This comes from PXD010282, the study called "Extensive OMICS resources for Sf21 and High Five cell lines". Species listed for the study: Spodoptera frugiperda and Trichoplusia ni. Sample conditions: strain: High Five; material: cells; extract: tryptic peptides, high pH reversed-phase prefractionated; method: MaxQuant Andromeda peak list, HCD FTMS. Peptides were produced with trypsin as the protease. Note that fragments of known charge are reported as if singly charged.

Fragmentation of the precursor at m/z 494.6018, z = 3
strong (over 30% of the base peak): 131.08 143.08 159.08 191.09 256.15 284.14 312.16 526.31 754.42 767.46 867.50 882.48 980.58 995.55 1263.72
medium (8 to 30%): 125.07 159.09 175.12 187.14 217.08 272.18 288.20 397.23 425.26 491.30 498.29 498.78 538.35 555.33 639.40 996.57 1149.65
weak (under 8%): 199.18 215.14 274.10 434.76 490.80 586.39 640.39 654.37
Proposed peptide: SMPWILTDHILR
Assignment confidence: 0.98
Modifications: none
Monoisotopic mass: 1480.7861 Da
Cleavages seen: 7 of 11
Observed mass: 1480.784 Da
Specificity: one end was not made by the enzyme
Residues whose order the peaks leave open: S1-M2, P3-W4, T7-D8, H9-I10
Annotation: y1 175.12; y2 288.20; y4 538.35; y6 754.42; y7 867.50; y8 980.58; y8^2 490.80; y10 1263.72; a2 191.09; immonium W 159.09